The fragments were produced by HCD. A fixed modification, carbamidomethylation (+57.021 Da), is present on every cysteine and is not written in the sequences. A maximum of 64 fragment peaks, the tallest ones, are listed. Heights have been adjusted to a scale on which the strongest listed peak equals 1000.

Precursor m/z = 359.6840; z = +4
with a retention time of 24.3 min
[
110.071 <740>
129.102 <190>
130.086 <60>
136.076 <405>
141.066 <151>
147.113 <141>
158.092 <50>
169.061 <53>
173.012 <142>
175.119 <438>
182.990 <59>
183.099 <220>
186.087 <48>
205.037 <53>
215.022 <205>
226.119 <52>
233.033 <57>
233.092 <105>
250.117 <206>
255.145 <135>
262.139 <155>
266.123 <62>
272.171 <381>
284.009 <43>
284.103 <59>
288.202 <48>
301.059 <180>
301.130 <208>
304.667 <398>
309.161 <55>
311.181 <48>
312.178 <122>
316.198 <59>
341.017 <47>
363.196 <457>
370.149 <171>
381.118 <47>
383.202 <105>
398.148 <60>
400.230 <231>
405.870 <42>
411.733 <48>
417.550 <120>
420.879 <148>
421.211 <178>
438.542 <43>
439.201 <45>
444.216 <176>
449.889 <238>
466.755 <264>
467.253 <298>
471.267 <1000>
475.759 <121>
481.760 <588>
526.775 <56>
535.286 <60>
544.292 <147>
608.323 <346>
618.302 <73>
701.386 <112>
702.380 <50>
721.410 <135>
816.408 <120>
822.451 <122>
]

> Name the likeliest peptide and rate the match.
ANYHQTLHAQPR
Probability: 0.99

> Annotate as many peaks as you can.
110.071 imm. H; 136.076 imm. Y; 158.092 a2; 169.061 b2-NH3; 175.119 y1; 186.087 b2; 226.119 internal QP; 255.145 y2-NH3; 266.123 internal HQ; 272.171 y2; 301.130 internal YH; 304.667 y5 2+; 363.196 y9 3+; 383.202 y3-NH3; 400.230 y3; 411.733 y7 2+; 417.550 y10 3+; 421.211 b11 3+; 466.755 y8-H2O 2+; 467.253 y8-NH3 2+; 471.267 y4; 475.759 y8 2+; 535.286 y9-H2O 2+; 544.292 y9 2+; 608.323 y5; 721.410 y6; 822.451 y7